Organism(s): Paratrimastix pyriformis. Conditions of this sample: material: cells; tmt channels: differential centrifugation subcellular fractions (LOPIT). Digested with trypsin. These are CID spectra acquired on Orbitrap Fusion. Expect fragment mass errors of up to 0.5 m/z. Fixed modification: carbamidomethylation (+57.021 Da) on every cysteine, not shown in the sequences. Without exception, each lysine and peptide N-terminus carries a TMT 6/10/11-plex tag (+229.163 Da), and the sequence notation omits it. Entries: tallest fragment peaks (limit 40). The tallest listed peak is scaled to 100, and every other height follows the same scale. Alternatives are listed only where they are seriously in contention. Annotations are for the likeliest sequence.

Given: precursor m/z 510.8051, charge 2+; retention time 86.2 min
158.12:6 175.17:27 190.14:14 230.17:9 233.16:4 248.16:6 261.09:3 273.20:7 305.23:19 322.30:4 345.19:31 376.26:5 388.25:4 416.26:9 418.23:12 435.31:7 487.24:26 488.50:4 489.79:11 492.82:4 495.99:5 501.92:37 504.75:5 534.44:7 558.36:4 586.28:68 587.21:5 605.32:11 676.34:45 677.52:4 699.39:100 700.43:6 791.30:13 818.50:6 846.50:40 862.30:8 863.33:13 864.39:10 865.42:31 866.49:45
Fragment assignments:
175.17 → y1 +R
322.30 → y2 +F
435.31 → y3 +L
534.44 → y4 +V
605.32 → y5 +A
676.34 → y6 +A
345.19 → b1 +D
416.26 → b2 +A
487.24 → b3 +A
586.28 → b4 +V
699.39 → b5 +L
846.50 → b6 +F
158.12 → y1-NH3
305.23 → y2-NH3
418.23 → y3-NH3
388.25 → a2
558.36 → a4
818.50 → a6
501.92 → parent-H2O++
587.21 → b4 isotope
677.52 → y6 isotope
700.43 → b5 isotope
Shortlist:
1. DAAVLFR (99%)
Cleavages seen: 6 of 6
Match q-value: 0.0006
Protein: Nucleolar RNA-associated family protein (PAPYR_12486, A0ABQ8U1U5)
Protein positions: 270-276